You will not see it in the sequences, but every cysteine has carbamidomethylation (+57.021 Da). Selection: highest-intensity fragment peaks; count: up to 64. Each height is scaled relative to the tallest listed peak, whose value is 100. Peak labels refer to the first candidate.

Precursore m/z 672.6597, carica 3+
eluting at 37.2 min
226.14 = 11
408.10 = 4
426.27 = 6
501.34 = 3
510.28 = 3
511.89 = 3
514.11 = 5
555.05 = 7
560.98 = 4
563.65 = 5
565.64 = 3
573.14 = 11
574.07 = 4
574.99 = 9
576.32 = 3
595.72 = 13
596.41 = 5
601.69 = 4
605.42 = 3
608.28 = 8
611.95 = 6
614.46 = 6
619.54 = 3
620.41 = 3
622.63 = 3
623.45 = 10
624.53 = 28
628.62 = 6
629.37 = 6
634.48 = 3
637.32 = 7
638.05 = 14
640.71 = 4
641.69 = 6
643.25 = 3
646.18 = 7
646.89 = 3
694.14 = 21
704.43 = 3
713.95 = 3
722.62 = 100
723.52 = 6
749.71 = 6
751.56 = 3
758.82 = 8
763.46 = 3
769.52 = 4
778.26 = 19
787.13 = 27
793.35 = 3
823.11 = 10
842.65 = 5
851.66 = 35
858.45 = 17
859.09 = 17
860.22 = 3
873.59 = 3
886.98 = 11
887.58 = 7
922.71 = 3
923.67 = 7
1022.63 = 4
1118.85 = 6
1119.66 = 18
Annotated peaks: -
Sequence: unassigned
Observed mass: 2014.957 Da

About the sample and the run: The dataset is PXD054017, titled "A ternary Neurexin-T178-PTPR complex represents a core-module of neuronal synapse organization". Species listed for the study: Mus musculus and Rattus norvegicus. Sample details: material: brain membrane fraction; treatment: affinity purification with anti-RTN4R; method: Orbitrap Elite, CID top10. Digestion: trypsin. The fragment scans are low resolution (about ±0.5 m/z).